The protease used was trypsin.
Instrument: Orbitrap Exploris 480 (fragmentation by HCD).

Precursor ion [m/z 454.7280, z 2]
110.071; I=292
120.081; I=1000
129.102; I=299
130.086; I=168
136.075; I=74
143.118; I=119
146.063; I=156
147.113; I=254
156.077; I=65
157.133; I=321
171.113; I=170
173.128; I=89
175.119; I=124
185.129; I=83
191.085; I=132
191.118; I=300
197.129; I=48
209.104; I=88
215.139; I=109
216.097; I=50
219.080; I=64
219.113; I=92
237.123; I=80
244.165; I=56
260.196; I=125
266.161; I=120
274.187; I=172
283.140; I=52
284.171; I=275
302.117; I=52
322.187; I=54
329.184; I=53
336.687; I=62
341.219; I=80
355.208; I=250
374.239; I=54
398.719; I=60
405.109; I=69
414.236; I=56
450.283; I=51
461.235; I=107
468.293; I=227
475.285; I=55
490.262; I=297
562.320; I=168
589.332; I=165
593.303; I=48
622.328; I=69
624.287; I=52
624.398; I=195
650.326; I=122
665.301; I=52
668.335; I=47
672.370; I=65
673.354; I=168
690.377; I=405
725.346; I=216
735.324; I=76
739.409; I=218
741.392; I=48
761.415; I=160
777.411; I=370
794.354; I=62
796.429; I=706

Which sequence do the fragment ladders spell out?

The precursor at m/z 454.7280 with charge 2+ has a neutral mass of 907.441 Da.

y series (read from the C-terminus; start 19.018, water plus a proton):
y1 175.119: +156.101 = R
y2 274.187: +99.068 = V
y4 490.262: +216.075 = a gap consistent with D + T, or E + S
y5 589.332: +99.070 = V
y6 690.377: +101.045 = T
y7 777.411: +87.034 = S
Last y ion to MH+: 131.04 = M

What the steps support is MSTV{216.075}VR; they leave the rest open.

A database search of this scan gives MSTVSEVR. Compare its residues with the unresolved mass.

SE accounts for the 216.075 gap (calc. 216.075).
Total: 907.443 Da calculated, 907.441 Da from the precursor.

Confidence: 0.99
Labelled peaks: 175.119 = y_1; 274.187 = y_2; 490.262 = y_4; 589.332 = y_5; 690.377 = y_6; 777.411 = y_7; 219.080 = b_2; 237.123 = y_4-NH3++; 672.370 = y_6-H2O; 673.354 = y_6-NH3; 336.687 = y_6-H2O++; 302.117 = b_3-H2O; 191.085 = a_2
Probable second peptide in the scan: FAQSTNLK, 2+, precursor 454.75. Ions: 147.113 = y_1; 219.113 = b_2; 260.196 = y_2; 374.239 = y_3; 475.285 = y_4; 562.320 = y_5; 761.415 = y_7